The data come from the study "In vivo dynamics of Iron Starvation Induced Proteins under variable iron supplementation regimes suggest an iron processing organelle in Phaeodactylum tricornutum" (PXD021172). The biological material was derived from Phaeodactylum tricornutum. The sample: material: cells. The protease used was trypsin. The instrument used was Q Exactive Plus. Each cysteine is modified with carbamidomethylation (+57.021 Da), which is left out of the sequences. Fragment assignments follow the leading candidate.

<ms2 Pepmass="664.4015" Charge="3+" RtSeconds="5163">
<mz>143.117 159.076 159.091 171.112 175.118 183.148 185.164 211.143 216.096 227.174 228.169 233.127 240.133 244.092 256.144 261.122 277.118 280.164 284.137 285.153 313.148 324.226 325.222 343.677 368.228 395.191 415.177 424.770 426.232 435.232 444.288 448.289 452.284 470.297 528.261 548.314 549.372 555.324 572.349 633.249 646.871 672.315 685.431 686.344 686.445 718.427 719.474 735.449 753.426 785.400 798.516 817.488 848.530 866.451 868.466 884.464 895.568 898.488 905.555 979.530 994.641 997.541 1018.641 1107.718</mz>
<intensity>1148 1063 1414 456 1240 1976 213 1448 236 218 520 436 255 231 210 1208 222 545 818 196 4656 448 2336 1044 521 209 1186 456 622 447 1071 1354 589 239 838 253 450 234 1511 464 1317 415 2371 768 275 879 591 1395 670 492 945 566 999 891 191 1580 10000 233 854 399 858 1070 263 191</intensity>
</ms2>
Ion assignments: y8+ (895.57), y6+ (685.43), internal PL-CO (183.15), b7+ (884.46), y5+ (572.35), internal PL (211.14), W immonium (159.09), y8++ (448.29), y1+ (175.12), internal PWM (415.18), y4+ (444.29), b8+ (997.54), y7+ (798.52), b7-H2O+ (866.45), y9+ (994.64), internal PWMI (528.26), internal PW (284.14), b6+ (753.43), b4-H2O+ (452.28), internal PLI (324.23), b8-H2O+ (979.53), b2-H2O+ (240.13), b4+ (470.30), y5-NH3+ (555.32), internal LI (227.17), internal PW-CO (256.14), internal QGV (285.15), y10+ (1107.72)
Assignment: EKIVPWMIVPLIQGVLR (confident)
Modified residues: none; Calculated monoisotopic mass: 1990.1802 Da; Precursor error: +1.3 ppm; Matched intensity: 56%; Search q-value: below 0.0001; Source protein: Iron starvation induced protein (ISIP2A, B7FYL2); Stretches of unproven order: E1-V4, P5-W6, G14-L16